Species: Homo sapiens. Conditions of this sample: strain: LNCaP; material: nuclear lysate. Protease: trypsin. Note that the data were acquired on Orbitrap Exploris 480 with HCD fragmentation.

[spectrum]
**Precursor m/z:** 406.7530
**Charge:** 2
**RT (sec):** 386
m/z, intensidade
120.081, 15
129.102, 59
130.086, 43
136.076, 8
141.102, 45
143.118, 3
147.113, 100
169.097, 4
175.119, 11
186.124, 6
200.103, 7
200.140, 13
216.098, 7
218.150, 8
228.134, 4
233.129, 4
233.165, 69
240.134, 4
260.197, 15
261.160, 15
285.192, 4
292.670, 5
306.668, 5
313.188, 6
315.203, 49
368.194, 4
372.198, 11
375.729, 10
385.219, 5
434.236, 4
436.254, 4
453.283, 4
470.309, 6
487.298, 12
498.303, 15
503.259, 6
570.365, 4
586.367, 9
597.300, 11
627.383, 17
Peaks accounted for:
129.102 y1-H2O
130.086 y1-NH3
147.113 y1
200.103 int GAA
200.140 y2-H2O
218.150 y2
313.188 int GAAI
315.203 y3
368.194 b4-NH3
385.219 b4
470.309 a5
498.303 b5
570.365 y6
627.383 y7
First choice: K[Carbamidomethyl]GAAIPAK (tentative); [Carbamidomethyl]-KGAAIPAK (speculative)
Measured neutral mass: 811.491 Da